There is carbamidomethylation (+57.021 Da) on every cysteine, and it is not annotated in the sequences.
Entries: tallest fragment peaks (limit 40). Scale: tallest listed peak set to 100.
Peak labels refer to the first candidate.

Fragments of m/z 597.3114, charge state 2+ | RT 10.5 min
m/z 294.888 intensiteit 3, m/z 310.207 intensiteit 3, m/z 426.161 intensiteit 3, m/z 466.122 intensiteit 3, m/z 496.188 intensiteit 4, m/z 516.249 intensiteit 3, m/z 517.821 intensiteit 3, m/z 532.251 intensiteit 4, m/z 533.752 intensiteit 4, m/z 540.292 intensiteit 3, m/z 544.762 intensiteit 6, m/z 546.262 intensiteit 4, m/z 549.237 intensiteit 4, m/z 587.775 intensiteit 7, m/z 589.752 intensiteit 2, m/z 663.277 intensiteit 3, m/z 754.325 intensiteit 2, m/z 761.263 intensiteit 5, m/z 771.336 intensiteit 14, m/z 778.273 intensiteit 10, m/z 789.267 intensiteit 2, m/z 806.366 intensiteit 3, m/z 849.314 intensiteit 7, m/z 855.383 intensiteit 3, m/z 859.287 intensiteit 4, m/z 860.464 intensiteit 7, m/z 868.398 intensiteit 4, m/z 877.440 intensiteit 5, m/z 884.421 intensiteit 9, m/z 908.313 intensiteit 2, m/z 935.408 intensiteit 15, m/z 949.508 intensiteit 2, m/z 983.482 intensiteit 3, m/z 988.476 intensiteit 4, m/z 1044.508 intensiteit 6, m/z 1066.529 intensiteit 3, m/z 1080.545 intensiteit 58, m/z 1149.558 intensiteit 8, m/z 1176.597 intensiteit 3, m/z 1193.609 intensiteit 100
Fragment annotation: 771.34 y(7), 884.42 y(8) +L, 983.48 y(9) +V, 1080.55 y(10) +P, 310.21 b(3) +IPV, 754.33 y(7)-NH3
Match: IPVLHDSNGNK
Certainty: 0.90
Alternatives: none
Mods: none
Molecular formula: C51H84N16O17
Calculated mass: 1192.6200 Da
Share of listed intensity explained: 26%
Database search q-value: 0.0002
Precursor neutral mass: 1192.608 Da

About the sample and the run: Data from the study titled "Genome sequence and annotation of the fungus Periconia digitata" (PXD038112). Species sampled: Periconia digitata. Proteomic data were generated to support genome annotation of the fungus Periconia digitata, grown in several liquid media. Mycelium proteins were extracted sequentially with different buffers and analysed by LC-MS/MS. Sample details: strain: Y3 (CNCM I-4278); material: mycelium. Digestion: trypsin. MS instrument: timsTOF Pro.